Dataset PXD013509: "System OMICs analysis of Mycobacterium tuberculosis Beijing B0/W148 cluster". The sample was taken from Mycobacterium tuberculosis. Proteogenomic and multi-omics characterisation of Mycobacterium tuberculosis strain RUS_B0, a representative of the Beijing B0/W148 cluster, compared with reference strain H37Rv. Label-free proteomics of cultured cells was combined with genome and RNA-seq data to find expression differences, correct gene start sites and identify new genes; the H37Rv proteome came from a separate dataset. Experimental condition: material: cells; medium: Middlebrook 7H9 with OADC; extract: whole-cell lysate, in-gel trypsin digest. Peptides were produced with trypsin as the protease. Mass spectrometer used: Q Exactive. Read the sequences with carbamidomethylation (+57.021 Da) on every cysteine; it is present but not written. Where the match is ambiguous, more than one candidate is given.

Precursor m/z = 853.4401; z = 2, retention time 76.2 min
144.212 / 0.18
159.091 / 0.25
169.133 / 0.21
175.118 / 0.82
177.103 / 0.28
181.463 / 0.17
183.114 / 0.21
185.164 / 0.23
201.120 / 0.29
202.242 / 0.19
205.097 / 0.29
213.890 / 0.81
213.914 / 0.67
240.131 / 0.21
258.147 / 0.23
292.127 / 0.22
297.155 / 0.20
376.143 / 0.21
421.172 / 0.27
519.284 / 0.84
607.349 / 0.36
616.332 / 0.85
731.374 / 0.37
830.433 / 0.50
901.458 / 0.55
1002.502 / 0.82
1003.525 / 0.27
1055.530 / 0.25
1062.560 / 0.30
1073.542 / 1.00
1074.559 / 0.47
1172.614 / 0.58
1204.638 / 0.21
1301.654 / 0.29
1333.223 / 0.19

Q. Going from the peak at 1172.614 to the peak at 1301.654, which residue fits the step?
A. They sit 129.040 apart, and that matches glutamate (E) (residue mass 129.043).

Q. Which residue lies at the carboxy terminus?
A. The residue is arginine (R).

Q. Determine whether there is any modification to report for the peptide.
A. None.

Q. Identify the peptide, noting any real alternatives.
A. LSGFEVATAVDGAEALR
ID confidence: confident, 99%

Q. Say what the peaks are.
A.
* 175.118 = y1
* 183.114 = b2-18
* 201.120 = b2
* 240.131 = b3-18
* 258.147 = b3
* 292.127 = internal SGF
* 616.332 = y6
* 731.374 = y7
* 830.433 = y8
* 901.458 = y9
* 1002.502 = y10
* 1055.530 = y11-18
* 1073.542 = y11
* 1172.614 = y12
* 1301.654 = y13

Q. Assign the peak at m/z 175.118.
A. The ion at m/z 175.118 is y1, corresponding to the last residue (R), charge 1+.

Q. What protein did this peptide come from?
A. Transcriptional regulatory protein PrrA (prrA, P9WGM1), residues 29 to 45.